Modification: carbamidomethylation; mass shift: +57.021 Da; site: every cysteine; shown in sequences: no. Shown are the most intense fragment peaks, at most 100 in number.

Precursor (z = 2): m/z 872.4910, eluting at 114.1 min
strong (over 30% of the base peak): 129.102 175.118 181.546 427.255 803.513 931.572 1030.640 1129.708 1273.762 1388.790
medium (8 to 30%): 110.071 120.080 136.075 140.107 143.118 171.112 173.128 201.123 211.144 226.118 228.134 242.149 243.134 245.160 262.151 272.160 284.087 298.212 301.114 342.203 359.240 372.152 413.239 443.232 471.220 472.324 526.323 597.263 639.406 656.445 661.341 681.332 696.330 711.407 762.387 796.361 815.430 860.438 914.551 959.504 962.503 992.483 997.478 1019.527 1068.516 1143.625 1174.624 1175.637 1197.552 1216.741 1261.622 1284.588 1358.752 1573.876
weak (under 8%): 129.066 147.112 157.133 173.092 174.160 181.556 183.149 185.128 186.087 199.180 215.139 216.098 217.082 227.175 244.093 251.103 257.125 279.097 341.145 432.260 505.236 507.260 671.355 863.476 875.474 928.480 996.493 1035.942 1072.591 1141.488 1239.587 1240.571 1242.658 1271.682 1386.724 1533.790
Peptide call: VAGQDGSVVQFK(+56.03)IK(+56.03)R
How sure: strong, 90%
Runners-up: none found
Molecular formula: C78H130N22O23; Calculated monoisotopic mass: 1742.9679 Da; Precursor error: -0.3 ppm; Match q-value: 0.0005; Measured neutral mass: 1742.967 Da
Marked peaks: y7+ = 1030.64; y6+ = 931.57; y10+ = 1273.76; y11+ = 1388.79; y5+ = 803.51; y8+ = 1129.71; y1+ = 175.12; y2+ = 359.24; y9+ = 1216.74; y3+ = 472.32; y4+ = 656.45; b2+ = 171.11; imm F = 120.08; int. K(+56.03)I = 298.21; a2+ = 143.12; b7-H2O+ = 597.26; int. GQD = 301.11; b3+ = 228.13; y13+ = 1573.88; int. AGQD = 372.15; b5+ = 471.22; y6-NH3+ = 914.55; b8-H2O+ = 696.33; int. AGQ = 257.13; int. GQ = 186.09; int. AG = 129.07; int. QD-CO = 216.10; int. QD = 244.09

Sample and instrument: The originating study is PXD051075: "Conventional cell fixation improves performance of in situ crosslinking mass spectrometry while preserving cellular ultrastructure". Organisms in this study: Escherichia coli and Homo sapiens. Recorded for this sample: strain: A549; material: cells; treatment: 4% formaldehyde fixation; dose: 1 mM labeling reagent; time: 30 min labeling; medium: Ham's F-12K with 10% FBS. Cleavage enzyme: trypsin. How were the spectra acquired? On Orbitrap Eclipse, using HCD.